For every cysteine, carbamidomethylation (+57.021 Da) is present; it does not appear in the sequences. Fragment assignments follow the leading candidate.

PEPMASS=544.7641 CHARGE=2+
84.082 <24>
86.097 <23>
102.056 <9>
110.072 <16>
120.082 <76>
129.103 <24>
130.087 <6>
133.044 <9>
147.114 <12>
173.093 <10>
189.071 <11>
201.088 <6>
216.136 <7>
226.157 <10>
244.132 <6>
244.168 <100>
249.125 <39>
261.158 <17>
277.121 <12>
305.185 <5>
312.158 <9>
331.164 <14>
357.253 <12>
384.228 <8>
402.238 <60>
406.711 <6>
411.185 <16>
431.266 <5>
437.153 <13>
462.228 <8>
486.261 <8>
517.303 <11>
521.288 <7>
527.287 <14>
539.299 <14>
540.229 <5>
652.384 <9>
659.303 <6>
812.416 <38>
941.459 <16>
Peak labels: y1 (147.114), y2 (261.158), b2 (216.136), y1-H2O (129.103), y1-NH3 (130.087), y2-NH3 (244.132), y3-NH3 (331.164), b4-H3PO4 (384.228), immonium K-NH3 (84.082)
Proposed peptides:
#1 KSVS(ph)MKSNK - tentative
#2 KS(ph)VSMKSNK - doubtful
The fragments leave the site open.

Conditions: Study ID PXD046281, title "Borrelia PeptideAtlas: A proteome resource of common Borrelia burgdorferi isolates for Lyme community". Species: Borreliella burgdorferi. Sample conditions: run type: fraction series; strain: B31-5A4; extract: total proteome, high pH reversed-phase fractionation; fraction: fraction 1.